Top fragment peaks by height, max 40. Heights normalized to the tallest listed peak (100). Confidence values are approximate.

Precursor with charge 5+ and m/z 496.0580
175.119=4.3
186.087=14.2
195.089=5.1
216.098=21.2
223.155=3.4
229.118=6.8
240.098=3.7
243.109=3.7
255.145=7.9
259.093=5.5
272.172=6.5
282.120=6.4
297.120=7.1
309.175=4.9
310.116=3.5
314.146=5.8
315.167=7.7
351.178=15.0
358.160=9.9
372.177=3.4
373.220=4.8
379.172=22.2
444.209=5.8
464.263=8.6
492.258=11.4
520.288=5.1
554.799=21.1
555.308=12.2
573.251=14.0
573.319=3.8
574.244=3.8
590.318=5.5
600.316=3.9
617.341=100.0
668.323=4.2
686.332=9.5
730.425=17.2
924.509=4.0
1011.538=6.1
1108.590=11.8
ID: SQVEEIIGQGQQAPSGHIPFTPR
Est. probability: 99%
Mods: none | Chemical formula: C108H170N32O35 | Precursor error: +1.2 ppm | Matched intensity: 85% | Taxon: Mycolicibacterium smegmatis | Order not fixed by the main ion series: S1-Q2, I7-Q12, G16-H17
Explained peaks: 175.119 y(1), 186.087 GQ internal, 195.089 GH internal, 216.098 b(2), 229.118 VE internal, 243.109 GQG internal, 255.145 y(2)-17, 259.093 EE internal, 272.172 y(2), 282.120 SGH internal, 309.175 y(5)^2, 314.146 QGQ internal, 315.167 b(3), 358.160 VEE internal, 372.177 EEI internal, 373.220 y(3), 379.172 PSGH internal, 444.209 b(4), 492.258 PSGHI internal, 520.288 y(4), 554.799 y(10)^2, 573.251 b(5), 590.318 y(11)^2, 600.316 y(5)-17, 617.341 y(5), 668.323 b(6)-18, 686.332 b(6), 730.425 y(6), 924.509 y(8), 1011.538 y(9), 1108.590 y(10)

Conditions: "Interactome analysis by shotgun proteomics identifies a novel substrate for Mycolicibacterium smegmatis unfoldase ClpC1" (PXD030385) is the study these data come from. The sample was sourced from Mycolicibacterium smegmatis MC2 155. The sample: strain: MC2155; treatment: anti-FLAG co-immunoprecipitation. Cleaved with trypsin. Analysis was carried out on Q Exactive.